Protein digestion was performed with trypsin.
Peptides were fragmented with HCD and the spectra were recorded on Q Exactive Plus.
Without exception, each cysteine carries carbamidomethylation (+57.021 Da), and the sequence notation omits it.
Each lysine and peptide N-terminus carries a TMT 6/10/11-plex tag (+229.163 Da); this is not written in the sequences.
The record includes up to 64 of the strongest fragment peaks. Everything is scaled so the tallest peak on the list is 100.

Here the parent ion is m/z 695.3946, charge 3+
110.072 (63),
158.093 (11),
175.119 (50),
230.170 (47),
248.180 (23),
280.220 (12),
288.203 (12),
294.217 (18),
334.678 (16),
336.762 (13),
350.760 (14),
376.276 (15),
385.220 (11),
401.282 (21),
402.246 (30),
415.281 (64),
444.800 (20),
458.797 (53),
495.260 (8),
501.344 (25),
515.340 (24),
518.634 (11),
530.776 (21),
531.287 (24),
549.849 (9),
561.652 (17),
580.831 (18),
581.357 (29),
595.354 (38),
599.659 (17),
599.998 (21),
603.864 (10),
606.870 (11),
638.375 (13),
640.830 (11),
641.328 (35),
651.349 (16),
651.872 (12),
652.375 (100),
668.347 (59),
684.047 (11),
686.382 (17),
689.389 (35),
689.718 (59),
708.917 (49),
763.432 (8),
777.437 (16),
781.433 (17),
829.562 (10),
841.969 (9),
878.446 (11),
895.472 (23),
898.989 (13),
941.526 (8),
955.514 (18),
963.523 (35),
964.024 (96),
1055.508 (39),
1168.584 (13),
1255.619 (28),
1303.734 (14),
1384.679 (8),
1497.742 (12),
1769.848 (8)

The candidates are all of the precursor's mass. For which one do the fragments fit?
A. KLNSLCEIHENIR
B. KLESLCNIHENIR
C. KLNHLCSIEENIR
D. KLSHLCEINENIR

KLESLCNIHENIR, labeled B. Counting the matched b and y ions gives 18 for A, 24 for B, 12 for C and 12 for D.

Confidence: 99%
Annotated peaks: 110.072: imm(H), 158.093: y(1)-17, 175.119: y(1), 230.170: tag ion, 288.203: y(2), 294.217: b(1)^2, 334.678: y(5)^2, 350.760: b(2)^2, 385.220: y(3)-17, 402.246: y(3), 415.281: b(3)^2, 458.797: b(4)^2, 515.340: b(5)^2, 531.287: y(4), 595.354: b(6)^2, 652.375: b(7)^2, 668.347: y(5), 689.389: parent-18^3, 689.718: parent-17^3, 708.917: b(8)^2, 781.433: y(6), 829.562: b(3), 841.969: b(10)^2, 878.446: y(7)-17, 895.472: y(7), 898.989: b(11)^2, 1055.508: y(8), 1168.584: y(9), 1255.619: y(10), 1303.734: b(7), 1497.742: y(12)